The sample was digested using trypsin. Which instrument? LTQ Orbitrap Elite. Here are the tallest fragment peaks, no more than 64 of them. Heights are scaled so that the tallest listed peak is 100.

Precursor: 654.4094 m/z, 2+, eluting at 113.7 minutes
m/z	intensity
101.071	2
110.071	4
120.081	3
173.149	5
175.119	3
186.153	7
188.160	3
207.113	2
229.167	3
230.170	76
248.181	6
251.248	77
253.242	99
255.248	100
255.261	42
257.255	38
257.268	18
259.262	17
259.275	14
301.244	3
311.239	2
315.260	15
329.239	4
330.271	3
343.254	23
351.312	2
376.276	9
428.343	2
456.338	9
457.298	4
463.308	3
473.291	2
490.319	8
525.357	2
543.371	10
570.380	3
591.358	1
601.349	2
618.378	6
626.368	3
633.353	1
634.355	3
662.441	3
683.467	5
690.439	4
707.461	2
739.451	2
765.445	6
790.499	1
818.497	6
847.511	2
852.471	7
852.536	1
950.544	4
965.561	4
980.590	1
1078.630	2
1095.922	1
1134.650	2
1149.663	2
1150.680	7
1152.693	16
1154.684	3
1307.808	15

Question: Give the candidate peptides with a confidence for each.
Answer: [+229.1629]-LLSFQNK[+229.1629], secure, 99%

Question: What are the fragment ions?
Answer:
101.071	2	Imm-Q
110.071	4	unassigned
120.081	3	Imm-F
173.149	5	unassigned
175.119	3	unassigned
186.153	7	unassigned
188.160	3	unassigned
207.113	2	unassigned
229.167	3	unassigned
230.170	76	cleaved tag
248.181	6	unassigned
251.248	77	unassigned
253.242	99	unassigned
255.248	100	unassigned
255.261	42	unassigned
257.255	38	unassigned
257.268	18	unassigned
259.262	17	unassigned
259.275	14	unassigned
301.244	3	unassigned
311.239	2	unassigned
315.260	15	a1
329.239	4	unassigned
330.271	3	unassigned
343.254	23	b1
351.312	2	unassigned
376.276	9	y1
428.343	2	a2
456.338	9	b2
457.298	4	unassigned
463.308	3	unassigned
473.291	2	y2-NH3
490.319	8	y2
525.357	2	b3-H2O
543.371	10	b3
570.380	3	unassigned
591.358	1	unassigned
601.349	2	y3-NH3
618.378	6	y3
626.368	3	unassigned
633.353	1	unassigned
634.355	3	unassigned
662.441	3	a4
683.467	5	unassigned
690.439	4	b4
707.461	2	unassigned
739.451	2	unassigned
765.445	6	y4
790.499	1	a5
818.497	6	b5
847.511	2	unassigned
852.471	7	y5
852.536	1	unassigned
950.544	4	unassigned
965.561	4	y6
980.590	1	unassigned
1078.630	2	unassigned
1095.922	1	unassigned
1134.650	2	unassigned
1149.663	2	unassigned
1150.680	7	unassigned
1152.693	16	unassigned
1154.684	3	unassigned
1307.808	15	prec

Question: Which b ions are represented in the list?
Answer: b1, b2, b3, b4 and b5.

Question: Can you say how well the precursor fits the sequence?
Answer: The m/z should be 654.4080 in theory, so the error is +2.1 ppm.

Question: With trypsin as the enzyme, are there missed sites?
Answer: The peptide contains none.

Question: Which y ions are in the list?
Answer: y1, y2, y3, y4, y5 and y6.